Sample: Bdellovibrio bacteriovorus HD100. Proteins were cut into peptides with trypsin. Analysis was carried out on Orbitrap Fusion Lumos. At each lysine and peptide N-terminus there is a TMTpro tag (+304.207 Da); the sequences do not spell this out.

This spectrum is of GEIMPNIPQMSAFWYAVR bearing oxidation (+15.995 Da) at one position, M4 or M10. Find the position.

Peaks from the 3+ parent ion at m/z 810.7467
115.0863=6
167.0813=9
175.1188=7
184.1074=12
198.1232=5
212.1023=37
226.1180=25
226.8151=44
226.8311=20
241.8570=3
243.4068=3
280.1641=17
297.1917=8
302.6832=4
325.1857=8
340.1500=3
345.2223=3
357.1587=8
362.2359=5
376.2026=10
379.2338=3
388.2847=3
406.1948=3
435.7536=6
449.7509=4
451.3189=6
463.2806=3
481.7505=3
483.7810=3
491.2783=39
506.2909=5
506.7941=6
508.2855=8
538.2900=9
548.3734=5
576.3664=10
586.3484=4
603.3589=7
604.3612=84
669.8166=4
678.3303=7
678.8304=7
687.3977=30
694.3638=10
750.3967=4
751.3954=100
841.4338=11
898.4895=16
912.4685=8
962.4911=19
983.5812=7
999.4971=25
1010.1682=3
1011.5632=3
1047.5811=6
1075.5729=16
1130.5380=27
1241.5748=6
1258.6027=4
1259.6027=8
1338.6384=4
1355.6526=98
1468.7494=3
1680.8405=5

The peptide is GEIM[+15.9949]PNIPQMSAFWYAVR, with the modification on M4. b4 at 751.3954, y9 at 1130.5380 and y11 at 1355.6526 will fit M4 but will not fit M10.

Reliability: 0.99
Interpreted peaks: 175.1188 y1, 184.1074 internal PN-CO, 198.1232 internal PQ-CO, 212.1023 internal PN, 226.1180 internal PQ, 325.1857 internal PNI, 345.2223 y3, 357.1587 internal PQM, 362.2359 b1, 463.2806 a2, 491.2783 b2, 508.2855 y4, 576.3664 a3, 586.3484 b3-H2O, 604.3612 b3, 669.8166 y11-NH3²⁺, 678.3303 y11²⁺, 678.8304 y11²⁺ iso1, 687.3977 b4-CH4SO, 694.3638 y5, 751.3954 b4, 841.4338 y6, 898.4895 b6-CH4SO, 912.4685 y7, 962.4911 b6, 999.4971 y8, 1047.5811 a7, 1075.5729 b7, 1130.5380 y9, 1241.5748 y10-NH3, 1258.6027 y10, 1338.6384 y11-NH3, 1355.6526 y11, 1468.7494 y12